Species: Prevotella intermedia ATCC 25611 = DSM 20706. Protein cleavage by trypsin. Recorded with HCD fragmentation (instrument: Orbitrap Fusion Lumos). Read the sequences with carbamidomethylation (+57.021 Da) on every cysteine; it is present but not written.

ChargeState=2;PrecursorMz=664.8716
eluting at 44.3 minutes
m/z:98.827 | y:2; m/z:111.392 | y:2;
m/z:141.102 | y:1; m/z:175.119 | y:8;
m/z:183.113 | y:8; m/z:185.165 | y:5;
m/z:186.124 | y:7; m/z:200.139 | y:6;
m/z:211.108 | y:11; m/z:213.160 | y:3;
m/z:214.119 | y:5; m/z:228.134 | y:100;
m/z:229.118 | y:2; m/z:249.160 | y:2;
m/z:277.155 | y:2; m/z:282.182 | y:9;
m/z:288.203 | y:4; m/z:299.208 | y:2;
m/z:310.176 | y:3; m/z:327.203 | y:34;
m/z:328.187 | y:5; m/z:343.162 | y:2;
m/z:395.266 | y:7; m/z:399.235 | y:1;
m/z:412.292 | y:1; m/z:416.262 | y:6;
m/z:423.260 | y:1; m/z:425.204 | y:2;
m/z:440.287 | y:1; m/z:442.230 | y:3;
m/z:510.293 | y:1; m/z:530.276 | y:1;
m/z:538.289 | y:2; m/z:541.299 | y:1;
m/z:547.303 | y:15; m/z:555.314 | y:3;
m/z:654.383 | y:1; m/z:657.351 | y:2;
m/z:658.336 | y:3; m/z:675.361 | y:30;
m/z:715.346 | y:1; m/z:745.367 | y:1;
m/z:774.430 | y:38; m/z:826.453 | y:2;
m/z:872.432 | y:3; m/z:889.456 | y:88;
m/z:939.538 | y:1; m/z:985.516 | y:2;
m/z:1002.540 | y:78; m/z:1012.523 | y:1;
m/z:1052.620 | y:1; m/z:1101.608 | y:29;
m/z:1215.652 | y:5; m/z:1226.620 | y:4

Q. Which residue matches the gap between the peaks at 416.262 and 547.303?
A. Gap: 131.041 | Match: methionine (M) | Residue mass: 131.040

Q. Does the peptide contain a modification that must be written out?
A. None to report.

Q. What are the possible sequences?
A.
  LNVLDVQMQIR (prob. 0.99)

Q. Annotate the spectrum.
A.
175.119: y1
185.165: VL-CO internal
186.124: NV-CO internal
200.139: a2
211.108: b2-NH3
213.160: VL internal
214.119: NV internal
228.134: b2
229.118: LD internal
288.203: y2
299.208: a3
310.176: b3-NH3
327.203: b3
328.187: VLD internal
343.162: DVQ internal
399.235: y3-NH3
412.292: a4
416.262: y3
423.260: b4-NH3
440.287: b4
442.230: NVLD internal
530.276: y4-NH3
538.289: b5-NH3
547.303: y4
555.314: b5
654.383: b6
658.336: y5-NH3
675.361: y5
774.430: y6
872.432: y7-NH3
889.456: y7
985.516: y8-NH3
1002.540: y8
1101.608: y9
1215.652: y10

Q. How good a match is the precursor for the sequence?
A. Compared with the calculated m/z (664.8714), the error amounts to +0.3 ppm.

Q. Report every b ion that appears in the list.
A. b2, b3, b4, b5 and b6.

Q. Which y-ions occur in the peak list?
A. y1, y2, y3, y4, y5, y6, y7, y8, y9 and y10.

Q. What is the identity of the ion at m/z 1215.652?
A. m/z 1215.652 corresponds to y10, i.e. the last 10 residues (NVLDVQMQIR), charge 1+.